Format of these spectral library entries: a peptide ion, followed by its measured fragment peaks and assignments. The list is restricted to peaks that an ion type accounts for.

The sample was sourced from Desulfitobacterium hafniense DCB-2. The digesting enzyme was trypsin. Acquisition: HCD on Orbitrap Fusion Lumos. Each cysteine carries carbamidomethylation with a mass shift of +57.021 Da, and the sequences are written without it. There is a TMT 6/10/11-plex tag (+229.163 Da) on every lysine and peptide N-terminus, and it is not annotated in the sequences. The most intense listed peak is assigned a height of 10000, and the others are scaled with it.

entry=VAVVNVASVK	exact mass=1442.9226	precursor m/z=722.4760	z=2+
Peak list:
143.119[295] (int AV-28)
171.114[447] (int AV)
186.125[409] (int VN-28)
214.121[1082] (int VN)
230.172[10000] (whole tag)
270.184[284] (int AVV)
285.159[333] (int NVA)
301.247[3860] (a1)
313.190[765] (int VVN)
329.242[5547] (b1)
372.285[1052] (a2)
376.280[4514] (y1)
384.228[634] (int AVVN)
400.280[8955] (b2)
471.355[1736] (a3)
475.350[1906] (y2)
499.350[7661] (b3)
544.372[191] (y3-18)
562.383[3672] (y3)
570.424[471] (a4)
598.419[3958] (b4)
615.409[186] (y4-18)
633.420[4358] (y4)
684.468[533] (a5)
712.463[5830] (b5)
732.490[1656] (y5)
783.538[743] (a6)
811.533[2737] (b6)
829.508[369] (y6-17)
846.534[3301] (y6)
882.571[2096] (b7)
941.609[206] (a8)
945.603[3030] (y7)
951.593[682] (b8-18)
969.604[1360] (b8)
1044.673[1285] (y8)
1050.662[726] (b9-18)
1068.673[234] (b9)
1115.711[2406] (y9)
//
ID confidence: 0.99

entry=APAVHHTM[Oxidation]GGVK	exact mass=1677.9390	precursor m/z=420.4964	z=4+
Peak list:
110.072[4414] (imm(H))
221.105[318] (int HT-18)
230.172[2629] (whole tag)
239.116[581] (int HT)
247.132[280] (int HH-28)
273.215[669] (a1)
275.128[1054] (int HH)
281.502[265] (b6(3+))
301.210[3967] (b1)
315.185[296] (b7(3+))
353.220[699] (b5(2+))
359.253[280] (y1-17)
364.197[252] (b8(3+))
376.280[10000] (y1)
398.264[571] (b2)
441.307[1262] (a3)
463.269[1298] (b7-18(2+))
469.302[4431] (b3)
472.274[1536] (b7(2+))
475.349[1998] (y2)
532.371[747] (y3)
536.787[209] (b8-18(2+))
540.376[1102] (a4)
568.372[3596] (b4)
589.393[1300] (y4)
602.815[304] (b10(2+))
672.431[359] (y5-64)
677.437[961] (a5)
705.432[4353] (b5)
773.479[613] (y6-64)
//
ID confidence: 0.98

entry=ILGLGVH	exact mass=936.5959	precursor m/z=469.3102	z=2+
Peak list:
110.072[4707] (imm(H))
156.078[10000] (y1)
230.172[2087] (whole tag)
237.137[209] (y2-18)
255.148[352] (y2)
315.263[1254] (a1)
343.258[2026] (b1)
428.347[280] (a2)
456.343[1526] (b2)
482.276[198] (y5)
513.365[3428] (b3)
598.454[919] (a4)
626.449[1926] (b4)
655.476[183] (a5)
683.472[5894] (b5)
754.546[790] (a6)
782.540[600] (b6)
//
ID confidence: 0.95